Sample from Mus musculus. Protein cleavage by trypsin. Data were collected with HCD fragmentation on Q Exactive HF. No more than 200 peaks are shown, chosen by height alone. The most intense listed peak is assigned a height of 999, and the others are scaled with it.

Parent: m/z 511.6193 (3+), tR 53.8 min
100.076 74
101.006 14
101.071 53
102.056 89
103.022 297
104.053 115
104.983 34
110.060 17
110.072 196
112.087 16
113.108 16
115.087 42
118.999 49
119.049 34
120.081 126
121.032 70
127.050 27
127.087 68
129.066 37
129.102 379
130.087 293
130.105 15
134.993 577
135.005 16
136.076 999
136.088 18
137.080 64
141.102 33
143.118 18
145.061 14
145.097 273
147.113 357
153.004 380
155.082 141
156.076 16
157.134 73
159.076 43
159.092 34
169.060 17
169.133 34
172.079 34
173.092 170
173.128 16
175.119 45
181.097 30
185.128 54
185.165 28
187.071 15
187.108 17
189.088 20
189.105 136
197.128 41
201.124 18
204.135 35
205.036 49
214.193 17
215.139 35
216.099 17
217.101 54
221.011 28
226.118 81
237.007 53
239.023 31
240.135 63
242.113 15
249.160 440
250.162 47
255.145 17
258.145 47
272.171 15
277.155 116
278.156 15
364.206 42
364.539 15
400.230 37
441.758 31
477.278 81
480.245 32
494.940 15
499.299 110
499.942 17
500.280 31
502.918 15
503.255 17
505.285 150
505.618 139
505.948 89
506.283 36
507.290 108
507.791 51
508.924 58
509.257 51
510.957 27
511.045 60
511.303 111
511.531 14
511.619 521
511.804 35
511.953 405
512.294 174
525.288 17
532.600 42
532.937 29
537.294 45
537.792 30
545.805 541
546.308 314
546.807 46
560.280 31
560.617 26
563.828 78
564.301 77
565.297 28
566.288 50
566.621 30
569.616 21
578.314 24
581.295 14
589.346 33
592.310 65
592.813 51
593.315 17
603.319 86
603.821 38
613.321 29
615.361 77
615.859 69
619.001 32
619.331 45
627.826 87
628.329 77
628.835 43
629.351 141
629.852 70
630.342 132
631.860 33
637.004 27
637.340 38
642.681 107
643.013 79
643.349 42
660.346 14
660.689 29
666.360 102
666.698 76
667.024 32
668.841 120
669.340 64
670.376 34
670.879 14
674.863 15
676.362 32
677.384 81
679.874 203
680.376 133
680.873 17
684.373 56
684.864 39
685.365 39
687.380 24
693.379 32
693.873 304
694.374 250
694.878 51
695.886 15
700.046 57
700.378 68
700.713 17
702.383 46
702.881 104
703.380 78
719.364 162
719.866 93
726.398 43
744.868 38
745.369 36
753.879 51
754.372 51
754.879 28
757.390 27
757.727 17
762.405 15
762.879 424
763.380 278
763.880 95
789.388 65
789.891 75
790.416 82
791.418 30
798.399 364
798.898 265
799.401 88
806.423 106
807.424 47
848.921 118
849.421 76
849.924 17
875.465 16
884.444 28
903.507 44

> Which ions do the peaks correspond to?
  102.056 imm. E
  104.053 imm. M
  112.087 imm. R-NH3
  129.102 y1-H2O
  130.087 y1-NH3
  130.105 y1-H2O iso1
  147.113 y1
  258.145 y2-H2O
  400.230 b4
  499.299 b5
  503.255 y4-NH3
  507.290 b9²⁺
  507.791 b9²⁺ iso1
  511.619 prec³⁺
  511.953 prec³⁺ iso1
  563.828 b10²⁺
  613.321 b6-NH3
  629.351 b11²⁺
  629.852 b11²⁺ iso1
  630.342 b6
  684.864 b12-H2O²⁺
  685.365 b12-H2O²⁺ iso1
  693.873 b12²⁺
  694.374 b12²⁺ iso1
  694.878 b12²⁺ iso2
  726.398 b7-NH3
  790.416 y6
  791.418 y6 iso1
  903.507 y7

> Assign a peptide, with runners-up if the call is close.
* SRGVVMLNRIMEK	99%

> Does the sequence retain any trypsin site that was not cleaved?
Yes, 2; the enzyme did not cut after R2 and R9.